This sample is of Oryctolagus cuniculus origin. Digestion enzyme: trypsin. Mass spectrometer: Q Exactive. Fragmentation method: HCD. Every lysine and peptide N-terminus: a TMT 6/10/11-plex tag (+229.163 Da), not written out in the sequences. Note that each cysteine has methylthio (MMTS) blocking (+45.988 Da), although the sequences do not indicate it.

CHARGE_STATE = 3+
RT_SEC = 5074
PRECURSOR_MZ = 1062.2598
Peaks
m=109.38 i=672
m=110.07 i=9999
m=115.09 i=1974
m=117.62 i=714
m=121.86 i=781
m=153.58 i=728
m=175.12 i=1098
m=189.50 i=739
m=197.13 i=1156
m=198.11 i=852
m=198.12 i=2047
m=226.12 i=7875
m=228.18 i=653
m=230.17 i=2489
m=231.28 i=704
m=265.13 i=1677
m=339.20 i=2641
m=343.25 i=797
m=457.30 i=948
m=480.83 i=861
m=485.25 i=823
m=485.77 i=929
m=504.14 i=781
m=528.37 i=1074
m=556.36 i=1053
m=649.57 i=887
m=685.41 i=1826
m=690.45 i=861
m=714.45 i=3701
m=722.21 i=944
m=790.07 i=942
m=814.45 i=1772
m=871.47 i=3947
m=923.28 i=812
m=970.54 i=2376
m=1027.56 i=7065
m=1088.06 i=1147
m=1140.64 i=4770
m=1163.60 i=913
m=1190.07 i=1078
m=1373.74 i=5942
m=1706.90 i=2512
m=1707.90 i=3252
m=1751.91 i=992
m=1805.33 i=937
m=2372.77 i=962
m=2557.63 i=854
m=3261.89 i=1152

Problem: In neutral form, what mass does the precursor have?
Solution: Using (m/z − 1.00728) × 3, the mass is 3183.758 Da.

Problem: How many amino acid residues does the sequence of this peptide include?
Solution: Length: 27 residues.

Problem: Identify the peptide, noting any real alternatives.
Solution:
* LNVEEGVGIPQIPVHPIGYNDAEILLR, very strong

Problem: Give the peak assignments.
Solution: immonium H = 110.07, int. PQ = 226.12, b8 = 1027.56, y12 = 1373.74, b9 = 1140.64, b6 = 871.47, y6 = 714.45, y15 iso1 = 1707.90, int. IPQ = 339.20, y15 = 1706.90, intact tag = 230.17, b7 = 970.54, int. PQ-CO = 198.12, b4 = 685.41, b5 = 814.45, int. PV = 197.13, y1 = 175.12, a3 = 528.37, b3 = 556.36, b2 = 457.30, y10 = 1163.60, b1 = 343.25

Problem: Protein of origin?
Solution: N-acetylated-alpha-linked acidic dipeptidase 2 (NAALAD2, G1T6T0), residues 380 to 406.

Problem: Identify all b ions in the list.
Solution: b1, b2, b3, b4, b5, b6, b7, b8 and b9.

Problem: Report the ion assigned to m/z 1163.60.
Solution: Ion y10 is the peak at m/z 1163.60: the last 10 residues (GYNDAEILLR), charge 1+.